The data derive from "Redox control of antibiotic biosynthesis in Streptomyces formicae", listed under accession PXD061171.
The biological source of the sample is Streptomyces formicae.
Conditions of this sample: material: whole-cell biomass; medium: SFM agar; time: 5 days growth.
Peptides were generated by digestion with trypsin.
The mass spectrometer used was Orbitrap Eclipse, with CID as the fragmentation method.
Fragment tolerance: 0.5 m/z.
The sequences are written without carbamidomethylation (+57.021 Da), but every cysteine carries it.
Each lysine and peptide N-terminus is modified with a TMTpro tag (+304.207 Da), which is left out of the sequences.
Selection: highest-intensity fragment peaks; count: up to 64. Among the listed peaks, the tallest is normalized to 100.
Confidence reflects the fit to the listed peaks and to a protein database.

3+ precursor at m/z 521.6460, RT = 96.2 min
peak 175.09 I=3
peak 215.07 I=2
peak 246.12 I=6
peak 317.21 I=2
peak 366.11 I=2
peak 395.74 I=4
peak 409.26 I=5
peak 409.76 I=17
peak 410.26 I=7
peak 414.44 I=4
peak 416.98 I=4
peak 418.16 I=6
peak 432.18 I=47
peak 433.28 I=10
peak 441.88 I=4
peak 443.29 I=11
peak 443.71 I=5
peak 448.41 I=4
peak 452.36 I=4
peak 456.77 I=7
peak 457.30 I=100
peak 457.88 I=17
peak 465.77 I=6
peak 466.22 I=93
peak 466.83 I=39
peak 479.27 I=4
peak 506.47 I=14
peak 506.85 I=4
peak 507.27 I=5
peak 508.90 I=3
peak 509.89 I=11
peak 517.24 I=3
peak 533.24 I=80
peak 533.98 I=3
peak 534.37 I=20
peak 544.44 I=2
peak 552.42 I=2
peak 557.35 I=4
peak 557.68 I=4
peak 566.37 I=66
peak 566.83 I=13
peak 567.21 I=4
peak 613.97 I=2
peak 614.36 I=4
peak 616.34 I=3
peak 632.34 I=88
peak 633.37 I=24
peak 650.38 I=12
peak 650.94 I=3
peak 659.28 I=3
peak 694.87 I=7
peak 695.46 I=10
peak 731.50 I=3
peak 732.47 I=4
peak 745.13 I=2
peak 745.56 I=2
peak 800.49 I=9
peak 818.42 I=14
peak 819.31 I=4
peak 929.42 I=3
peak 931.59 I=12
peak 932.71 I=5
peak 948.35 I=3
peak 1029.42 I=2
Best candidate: LVVDSLVTWAR
How sure: almost certain
PTMs: only the fixed ones; Matched intensity: 70%; Cleavages seen: 9 of 10; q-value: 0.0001; From protein: Neopullulanase / Maltodextrin glucosidase (KY5_2221c, A0A291Q692); Position in protein: 491-501; Taxon: Streptomyces formicae; Measured neutral mass: 1561.916 Da; Order taken from the database: L1-V2
Fragment ions:
175.09,y1
246.12,y2
409.76,b5^2
432.18,y3
433.28,y3 isotope
457.30,b6-H2O^2
466.22,b6^2
517.24,b2
533.24,y4
557.35,b8-H2O^2
566.37,b8^2
616.34,b3
632.34,y5
633.37,y5 isotope
650.38,b9-H2O^2
694.87,b10^2
731.50,b4
800.49,b5-H2O
818.42,b5
819.31,b5 isotope
929.42,y8-H2O
931.59,b6
932.71,b6 isotope